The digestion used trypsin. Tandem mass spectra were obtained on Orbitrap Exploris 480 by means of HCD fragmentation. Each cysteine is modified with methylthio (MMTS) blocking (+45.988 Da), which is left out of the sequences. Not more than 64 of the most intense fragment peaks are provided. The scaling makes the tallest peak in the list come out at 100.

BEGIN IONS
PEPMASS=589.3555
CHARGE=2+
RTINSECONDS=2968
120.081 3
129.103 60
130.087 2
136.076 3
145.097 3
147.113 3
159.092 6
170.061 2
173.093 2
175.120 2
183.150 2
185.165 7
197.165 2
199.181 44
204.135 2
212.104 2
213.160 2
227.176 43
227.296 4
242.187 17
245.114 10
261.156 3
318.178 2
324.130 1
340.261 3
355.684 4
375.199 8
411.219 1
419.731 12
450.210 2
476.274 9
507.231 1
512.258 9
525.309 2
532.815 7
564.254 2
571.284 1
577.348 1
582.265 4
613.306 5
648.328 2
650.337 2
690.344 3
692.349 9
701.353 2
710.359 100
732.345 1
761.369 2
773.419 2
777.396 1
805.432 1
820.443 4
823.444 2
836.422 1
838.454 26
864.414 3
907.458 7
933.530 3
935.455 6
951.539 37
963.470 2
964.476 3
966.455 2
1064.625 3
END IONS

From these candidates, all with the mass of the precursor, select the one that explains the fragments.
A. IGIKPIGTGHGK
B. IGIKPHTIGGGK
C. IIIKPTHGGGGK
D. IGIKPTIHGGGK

Best fit: C
Matched ions (b and y): 4 for A, 6 for B, 17 for C and 6 for D.

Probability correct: 0.99
What each peak is:
y8+ 710.36
y1-H2O+ 129.10
a2+ 199.18
b2+ 227.18
y10+ 951.54
y9+ 838.45
internal IK 242.19
y9++ 419.73
y6+ 512.26
y10++ 476.27
y8-H2O+ 692.35
y5+ 375.20
y11++ 532.82
y7+ 613.31
y8++ 355.68
y9-H2O+ 820.44
b3+ 340.26
y1+ 147.11
y3+ 261.16
y10-H2O+ 933.53
y11+ 1064.63
y1-NH3+ 130.09
y4+ 318.18
internal PTHGG 450.21
y2+ 204.14
internal PTHGGG 507.23
y9-NH3++ 411.22